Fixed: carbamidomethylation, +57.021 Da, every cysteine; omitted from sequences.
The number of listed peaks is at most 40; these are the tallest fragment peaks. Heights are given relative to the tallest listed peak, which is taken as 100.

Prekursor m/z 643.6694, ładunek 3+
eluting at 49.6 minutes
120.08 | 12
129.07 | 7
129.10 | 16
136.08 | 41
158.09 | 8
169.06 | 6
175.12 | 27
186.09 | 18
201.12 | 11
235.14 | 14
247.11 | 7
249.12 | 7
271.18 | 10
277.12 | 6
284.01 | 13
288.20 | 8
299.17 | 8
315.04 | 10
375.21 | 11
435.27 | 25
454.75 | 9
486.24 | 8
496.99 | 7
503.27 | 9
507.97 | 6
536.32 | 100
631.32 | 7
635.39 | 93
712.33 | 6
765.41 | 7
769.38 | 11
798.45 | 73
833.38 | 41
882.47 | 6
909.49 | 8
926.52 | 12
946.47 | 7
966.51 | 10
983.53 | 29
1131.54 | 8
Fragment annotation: y1 +R (175.12) | y2 +L (288.20) | y3 +F (435.27) | y4 +T (536.32) | y5 +V (635.39) | y6 +Y (798.45) | y8 +GQ (983.53) | b3 +KM(ox)V (375.21) | b4 +Q (503.27) | b5 +Q (631.32) | b7 +SD (833.38) | b8 +L (946.47) | b10 +GQ (1131.54) | y1-17 (158.09) | y2-17 (271.18) | y7-17 (909.49) | y7-18^2+ (454.75) | y8-17 (966.51) | y13-17^2+ (769.38) | b4-17 (486.24) | b8-64 (882.47) | int(GQ) (186.09) | int(VT) (201.12) | int(M(ox)V) (247.11) | int(TF) (249.12) | int(LGQ) (299.17) | immonium F (120.08) | immonium Y (136.08)
Best match: KM(ox)VQQSDLGQYVTFLR [high]
Modifications: oxidation on M2 | Protein match: Alpha-1,3/1,6-mannosyltransferase ALG2 (ALG2, Q9H553) | Position in protein: 286-301 | Neutral mass: 1927.986 Da

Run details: Sample: Homo sapiens. The peptides result from digestion with trypsin. MS/MS fragmentation: HCD.